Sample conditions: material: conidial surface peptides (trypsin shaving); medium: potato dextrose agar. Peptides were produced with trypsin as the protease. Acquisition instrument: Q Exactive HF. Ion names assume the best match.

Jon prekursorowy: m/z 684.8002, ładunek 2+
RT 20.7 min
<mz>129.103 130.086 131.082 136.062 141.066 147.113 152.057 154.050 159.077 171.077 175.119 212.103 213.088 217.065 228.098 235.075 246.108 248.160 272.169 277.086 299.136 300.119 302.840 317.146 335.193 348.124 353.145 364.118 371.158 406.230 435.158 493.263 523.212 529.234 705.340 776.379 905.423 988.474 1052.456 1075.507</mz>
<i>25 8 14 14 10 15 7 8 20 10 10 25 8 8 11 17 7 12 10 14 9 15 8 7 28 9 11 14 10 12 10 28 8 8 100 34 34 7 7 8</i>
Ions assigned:
m/z 147.113: y1
m/z 248.160: y2
m/z 335.193: y3
m/z 406.230: y4
m/z 493.263: y5
m/z 705.340: y7
m/z 776.379: y8
m/z 905.423: y9
m/z 1052.456: y10
m/z 159.077: b2
m/z 317.146: b4
m/z 129.103: y1-H2O
m/z 130.086: y1-NH3
m/z 141.066: b2-H2O
m/z 212.103: b3-H2O
m/z 299.136: b4-H2O
m/z 131.082: a2
m/z 213.088: int(PD)
m/z 217.065: int(SM(+15.99)-H2O)
m/z 228.098: int(SAS-H2O)
m/z 235.075: int(SM(+15.99))
m/z 246.108: int(SAS)
m/z 277.086: int(M(+15.99)E)
m/z 300.119: int(PDS)
m/z 348.124: int(M(+15.99)EA)
m/z 364.118: int(SM(+15.99)E)
m/z 371.158: int(APDS)
m/z 435.158: int(ASM(+15.99)E)
Potential peptides:
1. ASASM(+15.99)EAPDSASTK - 99%
Modifications: oxidation on M5
Monoisotopic mass: 1367.5875 Da
Precursor mass error: -1.2 ppm
Matched intensity: 83%
Bonds covered: 10 of 13
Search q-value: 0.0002
Residues whose order the peaks leave open: A1-S2, A3-S4, P8-D9